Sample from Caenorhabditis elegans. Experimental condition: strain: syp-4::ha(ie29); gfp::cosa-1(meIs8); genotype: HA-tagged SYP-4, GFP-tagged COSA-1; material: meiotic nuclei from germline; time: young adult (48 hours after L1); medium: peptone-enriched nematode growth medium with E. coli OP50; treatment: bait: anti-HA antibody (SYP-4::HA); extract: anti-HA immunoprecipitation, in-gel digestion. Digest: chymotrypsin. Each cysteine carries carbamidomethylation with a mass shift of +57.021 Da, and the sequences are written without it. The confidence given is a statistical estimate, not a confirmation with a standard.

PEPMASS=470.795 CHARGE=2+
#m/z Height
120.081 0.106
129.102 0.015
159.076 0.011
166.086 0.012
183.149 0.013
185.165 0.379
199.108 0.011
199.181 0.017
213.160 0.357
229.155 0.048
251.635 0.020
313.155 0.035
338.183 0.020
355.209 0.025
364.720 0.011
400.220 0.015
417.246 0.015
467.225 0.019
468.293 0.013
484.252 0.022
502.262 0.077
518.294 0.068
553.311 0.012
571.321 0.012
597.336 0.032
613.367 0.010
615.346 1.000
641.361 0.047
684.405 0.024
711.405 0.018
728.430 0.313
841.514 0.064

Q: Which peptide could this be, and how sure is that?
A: VLLPTREL (0.99)

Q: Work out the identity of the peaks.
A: 417.246 y3, 518.294 y4, 615.346 y5, 728.430 y6, 364.720 y6++, 841.514 y7, 213.160 b2, 400.220 y3-NH3, 597.336 y5-H2O, 711.405 y6-NH3, 185.165 a2, 199.108 int PT, 355.209 int PTR, 468.293 int LPTR, 484.252 int PTRE

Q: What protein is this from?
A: RNA helicase (ddx-17, Q9XUW5), residues 207 to 214.

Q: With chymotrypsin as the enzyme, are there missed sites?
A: The chain stayed uncut after L2, which makes 1.